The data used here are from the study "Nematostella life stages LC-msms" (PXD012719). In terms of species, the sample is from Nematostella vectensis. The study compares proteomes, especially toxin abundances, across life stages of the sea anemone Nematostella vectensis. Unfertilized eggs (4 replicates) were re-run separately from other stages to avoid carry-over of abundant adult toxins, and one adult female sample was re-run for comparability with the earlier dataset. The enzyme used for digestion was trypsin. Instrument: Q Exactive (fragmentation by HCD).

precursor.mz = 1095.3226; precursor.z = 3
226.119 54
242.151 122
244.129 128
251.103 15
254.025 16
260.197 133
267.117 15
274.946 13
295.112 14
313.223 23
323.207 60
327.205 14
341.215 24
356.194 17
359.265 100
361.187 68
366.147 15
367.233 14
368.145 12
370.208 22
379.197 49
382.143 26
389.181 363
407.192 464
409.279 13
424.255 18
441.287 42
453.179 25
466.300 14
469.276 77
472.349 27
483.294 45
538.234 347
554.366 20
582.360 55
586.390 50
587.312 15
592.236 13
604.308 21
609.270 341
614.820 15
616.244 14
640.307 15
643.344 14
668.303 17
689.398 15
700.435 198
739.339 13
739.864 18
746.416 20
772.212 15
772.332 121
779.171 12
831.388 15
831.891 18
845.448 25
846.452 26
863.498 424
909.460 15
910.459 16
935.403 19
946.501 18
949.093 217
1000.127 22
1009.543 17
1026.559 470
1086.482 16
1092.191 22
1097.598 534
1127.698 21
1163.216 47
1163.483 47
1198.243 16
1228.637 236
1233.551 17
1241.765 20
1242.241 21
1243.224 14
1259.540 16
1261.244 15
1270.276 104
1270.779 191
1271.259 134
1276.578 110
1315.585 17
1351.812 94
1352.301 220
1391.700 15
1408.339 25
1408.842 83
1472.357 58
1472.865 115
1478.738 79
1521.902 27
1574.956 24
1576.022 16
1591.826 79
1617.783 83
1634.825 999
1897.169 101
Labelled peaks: {"359.265": "y3", "1897.169": "y18", "949.093": "y18^2", "1198.243": "y24^2", "1241.765": "y25^2", "1270.276": "y26^2", "1351.812": "y27^2", "1408.339": "y28^2", "1472.357": "y30^2", "1521.902": "y31^2", "242.151": "b3", "341.215": "b4", "469.276": "b6", "582.360": "b7", "1261.244": "y26-18^2", "323.207": "b4-18", "313.223": "a4", "554.366": "a7", "1270.779": "y26^2 13C", "1472.865": "y30^2 13C"}
Likeliest peptide: GAIVGALYGSAAAALTPPKPAPTPLILQALTIVK
Match probability: 90%
Theoretical neutral mass: 3282.9319 Da
Precursor error: +4.3 ppm
Bond coverage: 9 of 33
Precursor neutral mass: 3282.946 Da
Residues whose order the peaks leave open: G1-I3, G5-A6, A11-T16, P17-T31, I32-K34